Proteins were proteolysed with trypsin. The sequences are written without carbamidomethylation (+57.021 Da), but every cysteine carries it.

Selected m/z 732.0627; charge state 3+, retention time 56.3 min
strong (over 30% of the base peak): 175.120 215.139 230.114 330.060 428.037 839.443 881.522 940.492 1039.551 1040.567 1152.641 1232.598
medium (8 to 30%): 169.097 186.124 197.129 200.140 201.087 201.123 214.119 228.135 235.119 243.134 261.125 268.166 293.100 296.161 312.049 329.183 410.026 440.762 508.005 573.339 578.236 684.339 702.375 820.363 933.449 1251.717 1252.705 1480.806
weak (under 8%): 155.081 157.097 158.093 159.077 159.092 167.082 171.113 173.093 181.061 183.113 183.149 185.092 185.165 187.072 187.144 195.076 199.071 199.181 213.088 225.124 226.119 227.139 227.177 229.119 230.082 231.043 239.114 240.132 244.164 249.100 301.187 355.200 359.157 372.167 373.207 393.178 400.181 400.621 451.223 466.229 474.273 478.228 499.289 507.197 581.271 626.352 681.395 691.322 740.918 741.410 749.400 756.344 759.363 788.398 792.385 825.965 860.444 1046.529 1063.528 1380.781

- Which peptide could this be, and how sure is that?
  ELAETGITQVIVTHEVEVAR (confidence 99%)

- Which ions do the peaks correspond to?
  158.09 y1-NH3 | 175.12 y1 | 215.14 a2 | 225.12 b2-H2O | 243.13 b2 | 296.16 b3-H2O | 329.18 internal TQV | 359.16 internal AETG | 373.21 internal TGIT | 474.27 y4 | 573.34 y5 | 626.35 y11^2+ | 702.38 y6 | 740.92 y13^2+ | 825.97 y15^2+ | 839.44 y7 | 940.49 y8 | 1039.55 y9 | 1152.64 y10 | 1251.72 y11 | 1480.81 y13

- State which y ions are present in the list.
  y1, y4, y5, y6, y7, y8, y9, y10, y11, y13 and y15.

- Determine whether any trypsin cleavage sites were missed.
  No.

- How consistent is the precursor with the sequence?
  Referenced to the computed m/z of 732.0620, the error is +1.0 ppm.

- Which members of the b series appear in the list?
  b2.